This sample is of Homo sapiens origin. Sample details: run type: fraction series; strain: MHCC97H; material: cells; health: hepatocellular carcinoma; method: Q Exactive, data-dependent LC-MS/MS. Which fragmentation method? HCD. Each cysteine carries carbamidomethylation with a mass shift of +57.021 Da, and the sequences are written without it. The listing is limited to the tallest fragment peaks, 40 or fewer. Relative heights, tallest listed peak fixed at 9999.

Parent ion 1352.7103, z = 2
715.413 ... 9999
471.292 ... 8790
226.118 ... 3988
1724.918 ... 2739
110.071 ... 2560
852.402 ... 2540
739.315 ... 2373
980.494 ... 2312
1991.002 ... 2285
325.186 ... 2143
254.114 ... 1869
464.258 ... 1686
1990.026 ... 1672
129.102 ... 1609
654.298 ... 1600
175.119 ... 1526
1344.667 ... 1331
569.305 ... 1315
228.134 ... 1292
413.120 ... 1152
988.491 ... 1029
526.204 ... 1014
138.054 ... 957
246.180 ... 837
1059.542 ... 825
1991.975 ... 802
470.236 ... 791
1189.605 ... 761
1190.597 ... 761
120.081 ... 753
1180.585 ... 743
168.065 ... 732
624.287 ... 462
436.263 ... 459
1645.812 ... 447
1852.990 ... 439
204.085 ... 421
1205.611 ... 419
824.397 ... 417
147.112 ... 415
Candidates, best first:
  NIVHCDLKPENVLLASADPFPQVK - 0.99
Formula: C121H194N32O36S
Precursor error: +0.2 ppm
Intensity explained: 80%
Interpreted peaks: {"y(1)": 147.112, "y(2)": 246.180, "y(4)": 471.292, "y(6)": 715.413, "y(9)": 988.491, "y(10)": 1059.542, "y(16)": 1724.918, "y(17)": 1852.990, "y(21) 2+": 1189.605, "b(2)": 228.134, "b(4)": 464.258, "b(5)": 624.287, "b(6)": 739.315, "b(7)": 852.402, "b(8)": 980.494, "b(18)": 1990.026, "y(1)-H2O": 129.102, "y(21)-H2O 2+": 1180.585, "a(4)": 436.263, "int(PQ)": 226.118, "int(PQV)": 325.186, "int(HCD)": 413.120, "int(PFPQ)": 470.236, "int(HCDL)": 526.204, "int(PFPQV)": 569.305, "imm. H": 110.071, "imm. F": 120.081}